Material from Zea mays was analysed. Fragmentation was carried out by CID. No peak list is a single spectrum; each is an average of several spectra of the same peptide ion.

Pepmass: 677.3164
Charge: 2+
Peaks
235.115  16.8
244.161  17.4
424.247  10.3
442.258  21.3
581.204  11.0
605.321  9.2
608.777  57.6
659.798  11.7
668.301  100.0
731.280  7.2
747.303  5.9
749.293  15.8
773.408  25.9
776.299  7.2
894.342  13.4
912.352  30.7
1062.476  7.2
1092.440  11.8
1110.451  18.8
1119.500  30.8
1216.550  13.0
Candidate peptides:
* HPGC[Carbamidomethyl]EPAYPTPK (confident)
PTMs: carbamidomethylation on C4
Chemical formula: C60H88N16O18S
Backbone bonds with an ion: 7 of 11
Interpreted peaks: 668.301 p-H2O 2+ | 608.777 y11 2+ | 1119.500 y10 | 912.352 b8 | 773.408 y7 | 442.258 y4 | 1110.451 b10 | 244.161 y2 | 235.115 b2 | 749.293 b7 | 894.342 b8-H2O | 1216.550 y11 | 1092.440 b10-H2O | 581.204 b5 | 424.247 y4-H2O | 605.321 y5 | 1062.476 y9 | 731.280 b7-H2O